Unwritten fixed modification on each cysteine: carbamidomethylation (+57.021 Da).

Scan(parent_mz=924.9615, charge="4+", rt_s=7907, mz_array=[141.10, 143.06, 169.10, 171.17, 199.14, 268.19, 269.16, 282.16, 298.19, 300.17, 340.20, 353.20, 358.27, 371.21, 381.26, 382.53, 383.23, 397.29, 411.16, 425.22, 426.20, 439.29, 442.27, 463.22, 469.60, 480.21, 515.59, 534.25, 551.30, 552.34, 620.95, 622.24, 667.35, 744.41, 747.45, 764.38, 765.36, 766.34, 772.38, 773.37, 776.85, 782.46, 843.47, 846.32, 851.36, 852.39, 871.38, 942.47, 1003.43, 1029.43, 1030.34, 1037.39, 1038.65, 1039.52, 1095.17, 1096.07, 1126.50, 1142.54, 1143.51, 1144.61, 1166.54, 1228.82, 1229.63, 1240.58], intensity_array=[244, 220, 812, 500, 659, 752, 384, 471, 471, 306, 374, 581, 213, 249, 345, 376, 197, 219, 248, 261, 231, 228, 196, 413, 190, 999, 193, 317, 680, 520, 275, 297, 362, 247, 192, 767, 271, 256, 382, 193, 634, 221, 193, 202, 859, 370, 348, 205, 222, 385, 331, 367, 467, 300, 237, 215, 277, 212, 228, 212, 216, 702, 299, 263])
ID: VVTAPTN[Deamidated]GACGIVPAVLAYYDHFIESVSPDIYTR
Confidence: 40%
Labelled peaks: 439.29 y3; 552.34 y4; 667.35 y5; 764.38 y6; 851.36 y7; 1037.39 y9; 1166.54 y10; 782.46 y13^2; 1038.65 y17^2; 1095.17 y18^2; 1228.82 y21^2; 199.14 b2; 300.17 b3; 371.21 b4; 1029.43 b11; 1142.54 b12; 282.16 b3-H2O; 353.20 b4-H2O; 551.30 b6-H2O; 171.17 a2; 765.36 y6 13C; 852.39 y7 13C

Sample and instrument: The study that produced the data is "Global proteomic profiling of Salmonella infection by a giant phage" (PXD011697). The proteins underwent trypsin digestion. Which instrument? Orbitrap Fusion Lumos. Fragment masses are of low resolution, good to about 0.5 m/z.